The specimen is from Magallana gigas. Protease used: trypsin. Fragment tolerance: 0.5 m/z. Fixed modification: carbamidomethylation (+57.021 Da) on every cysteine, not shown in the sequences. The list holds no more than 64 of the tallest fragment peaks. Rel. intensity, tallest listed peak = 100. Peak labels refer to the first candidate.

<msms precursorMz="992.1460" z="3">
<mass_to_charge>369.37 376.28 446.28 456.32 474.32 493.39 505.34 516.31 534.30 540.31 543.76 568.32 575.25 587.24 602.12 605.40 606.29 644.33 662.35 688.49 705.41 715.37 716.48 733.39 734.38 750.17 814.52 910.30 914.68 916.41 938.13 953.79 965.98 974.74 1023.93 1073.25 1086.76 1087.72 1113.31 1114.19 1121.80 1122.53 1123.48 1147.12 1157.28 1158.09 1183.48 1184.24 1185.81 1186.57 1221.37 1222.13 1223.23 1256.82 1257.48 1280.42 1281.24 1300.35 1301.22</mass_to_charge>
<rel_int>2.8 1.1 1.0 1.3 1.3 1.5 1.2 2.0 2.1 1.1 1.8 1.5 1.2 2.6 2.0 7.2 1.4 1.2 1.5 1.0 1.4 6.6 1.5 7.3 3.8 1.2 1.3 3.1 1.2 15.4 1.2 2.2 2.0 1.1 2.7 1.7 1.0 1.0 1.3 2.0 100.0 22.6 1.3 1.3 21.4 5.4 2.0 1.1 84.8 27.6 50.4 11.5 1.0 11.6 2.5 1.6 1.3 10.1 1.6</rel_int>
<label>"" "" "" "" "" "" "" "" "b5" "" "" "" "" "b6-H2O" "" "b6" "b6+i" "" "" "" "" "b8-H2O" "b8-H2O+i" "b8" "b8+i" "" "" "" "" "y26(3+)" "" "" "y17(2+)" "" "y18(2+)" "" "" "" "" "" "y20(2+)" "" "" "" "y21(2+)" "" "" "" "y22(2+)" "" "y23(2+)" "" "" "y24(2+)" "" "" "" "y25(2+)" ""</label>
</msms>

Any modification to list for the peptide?
The answer is no.

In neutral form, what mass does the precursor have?
Computed: 2973.416 Da. Method: (m/z − 1.00728) × 3.

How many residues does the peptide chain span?
28 amino acid residues.

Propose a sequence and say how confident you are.
DIFSAAGAPVDWEDVDVTPVKGPDGNFR [0.99]

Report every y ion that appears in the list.
y17, y18, y20, y21, y22, y23, y24, y25 and y26.

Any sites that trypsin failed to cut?
1 left uncut: after K21.